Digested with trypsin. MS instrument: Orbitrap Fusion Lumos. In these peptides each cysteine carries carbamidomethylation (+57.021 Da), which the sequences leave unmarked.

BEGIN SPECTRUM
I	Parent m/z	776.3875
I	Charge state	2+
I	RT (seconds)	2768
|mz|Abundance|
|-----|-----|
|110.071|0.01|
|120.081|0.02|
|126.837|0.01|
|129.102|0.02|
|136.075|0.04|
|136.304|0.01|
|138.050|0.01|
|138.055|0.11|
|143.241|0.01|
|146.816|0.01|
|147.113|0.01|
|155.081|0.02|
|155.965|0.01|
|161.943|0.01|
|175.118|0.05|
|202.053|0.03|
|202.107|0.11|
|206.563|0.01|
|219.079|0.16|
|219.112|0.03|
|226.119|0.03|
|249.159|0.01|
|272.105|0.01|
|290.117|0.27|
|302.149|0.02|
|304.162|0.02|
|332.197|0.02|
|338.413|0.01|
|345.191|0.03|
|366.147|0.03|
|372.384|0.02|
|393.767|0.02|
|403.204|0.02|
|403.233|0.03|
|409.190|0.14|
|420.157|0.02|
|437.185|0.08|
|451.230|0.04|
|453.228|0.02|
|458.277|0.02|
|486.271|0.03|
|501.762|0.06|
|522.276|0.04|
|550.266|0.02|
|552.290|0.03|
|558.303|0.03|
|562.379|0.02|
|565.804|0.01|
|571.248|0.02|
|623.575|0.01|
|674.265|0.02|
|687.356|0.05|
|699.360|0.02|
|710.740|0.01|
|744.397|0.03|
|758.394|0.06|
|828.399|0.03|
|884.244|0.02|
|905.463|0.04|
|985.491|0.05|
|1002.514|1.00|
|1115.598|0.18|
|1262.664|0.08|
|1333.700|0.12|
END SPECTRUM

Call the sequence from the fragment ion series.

For precursor m/z 776.3875 and charge 2+: neutral mass 1550.760 Da.

y ions in order from the C-terminus, measured from water plus a proton (19.018):
y1 175.118: +156.100 = R
y2 304.162: +129.044 = E
y3 451.230: +147.068 = F
y5 687.356: +236.126 = tentatively H + V, order unknown
y6 758.394: +71.038 = A
y7 905.463: +147.069 = F
y8 1002.514: +97.051 = P
y9 1115.598: +113.084 = L/I
y10 1262.664: +147.066 = F
y11 1333.700: +71.036 = A
Beyond the last y ion, up to the whole peptide (MH+): 218.07 = tentatively A + M(+15.99), or M + S, order unknown

b series from the N-terminal end, starting value H+ (1.007):
b2 219.079: +218.072 = tentatively A + M(+15.99), or M + S, order unknown
b3 290.117: +71.038 = A
b4 437.185: +147.068 = F
b5 550.266: +113.081 = L/I

What the steps support is [218.072 Da]AFLPFA[236.126 Da]FER; they leave the rest open. Mass does not tell L from I, so L stands for either.

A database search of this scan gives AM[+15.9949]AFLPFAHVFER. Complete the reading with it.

AM[+15.9949] weighs 218.073, for the gap of 218.072.
HV weighs 236.127, for the gap of 236.126.
Its calculated mass is 1550.770 Da, and the precursor gives 1550.760.

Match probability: 90%
Peak annotations: 110.071 = imm(H); 120.081 = imm(F); 155.081 = b2-CH4SO+; 175.118 = y1+; 219.079 = b2+; 219.112 = int AF; 226.119 = b3-CH4SO+; 272.105 = b3-H2O+; 290.117 = b3+; 304.162 = y2+; 332.197 = int AFL; 366.147 = int M[+15.9949]AF; 409.190 = a4+; 437.185 = b4+; 451.230 = y3+; 486.271 = b5-CH4SO+; 501.762 = y8++; 522.276 = a5+; 550.266 = b5+; 552.290 = int PFAHV; 558.303 = y9++; 687.356 = y5+; 699.360 = int PFAHVF; 744.397 = precursor-CH4SO++; 758.394 = y6+; 905.463 = y7+; 985.491 = y8-NH3+; 1002.514 = y8+; 1115.598 = y9+; 1262.664 = y10+; 1333.700 = y11+